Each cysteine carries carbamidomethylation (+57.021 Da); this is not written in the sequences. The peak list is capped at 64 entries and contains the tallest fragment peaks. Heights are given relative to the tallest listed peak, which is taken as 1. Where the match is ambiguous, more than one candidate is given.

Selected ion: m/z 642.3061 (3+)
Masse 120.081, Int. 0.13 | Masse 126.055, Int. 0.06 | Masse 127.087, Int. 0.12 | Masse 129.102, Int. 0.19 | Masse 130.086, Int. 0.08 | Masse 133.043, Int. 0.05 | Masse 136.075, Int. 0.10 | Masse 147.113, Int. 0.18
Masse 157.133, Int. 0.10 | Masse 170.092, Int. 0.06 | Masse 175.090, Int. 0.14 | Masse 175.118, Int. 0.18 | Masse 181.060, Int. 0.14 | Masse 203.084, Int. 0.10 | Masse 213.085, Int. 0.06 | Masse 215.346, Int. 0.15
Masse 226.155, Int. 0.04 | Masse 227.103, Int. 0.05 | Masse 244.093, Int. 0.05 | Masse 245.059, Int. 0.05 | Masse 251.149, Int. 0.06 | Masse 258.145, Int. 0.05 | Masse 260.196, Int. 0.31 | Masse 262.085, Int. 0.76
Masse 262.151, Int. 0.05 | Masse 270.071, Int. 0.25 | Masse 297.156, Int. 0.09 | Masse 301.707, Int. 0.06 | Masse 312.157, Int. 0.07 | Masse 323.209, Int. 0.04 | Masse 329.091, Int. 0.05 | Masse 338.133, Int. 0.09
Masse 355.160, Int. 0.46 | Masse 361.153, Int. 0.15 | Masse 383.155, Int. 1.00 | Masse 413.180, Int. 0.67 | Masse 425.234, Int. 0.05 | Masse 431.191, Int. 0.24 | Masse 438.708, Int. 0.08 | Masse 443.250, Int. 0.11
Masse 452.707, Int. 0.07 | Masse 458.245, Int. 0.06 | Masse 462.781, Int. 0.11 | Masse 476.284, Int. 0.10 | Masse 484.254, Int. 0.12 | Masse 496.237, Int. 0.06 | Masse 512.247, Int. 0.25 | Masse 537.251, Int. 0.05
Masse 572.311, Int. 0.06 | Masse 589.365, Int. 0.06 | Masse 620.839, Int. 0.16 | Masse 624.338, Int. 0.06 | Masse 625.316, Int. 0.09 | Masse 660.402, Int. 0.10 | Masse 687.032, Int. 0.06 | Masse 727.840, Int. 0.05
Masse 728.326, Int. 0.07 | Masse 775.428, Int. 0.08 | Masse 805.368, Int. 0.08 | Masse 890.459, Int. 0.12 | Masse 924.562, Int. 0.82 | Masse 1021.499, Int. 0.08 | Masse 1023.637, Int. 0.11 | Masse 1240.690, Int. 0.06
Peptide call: AMLHQEGHMDDALSLTR
Conf.: 90%
Alternatives: none in contention
Modifications: none
Explained intensity: 14%
Backbone bonds with an ion: 9 of 16
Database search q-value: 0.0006
Source protein: Ryanodine receptor 1 (Ryr1, E9PZQ0)
Organism: Mus musculus
Observed mass: 1923.896 Da
Residues whose order the peaks leave open: A1-M2, H4-H8, S14-T16
Fragment ions: 175.090 a2; 175.118 y1; 203.084 b2; 452.707 b8(2+); 476.284 y4; 537.251 y14(3+); 589.365 y5; 660.402 y6; 727.840 y13-H2O(2+); 728.326 y13-NH3(2+); 775.428 y7; 805.368 y14(2+); 890.459 y8; 1021.499 y9

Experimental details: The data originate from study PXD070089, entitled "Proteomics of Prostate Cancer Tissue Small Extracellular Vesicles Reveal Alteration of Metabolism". organism=Mus musculus. Sample conditions: material: prostate tissue small extracellular vesicles; extract: ultracentrifugation with iodixanol density cushion. Protein cleavage by trypsin. Instrument and fragmentation method: Q Exactive HF, HCD.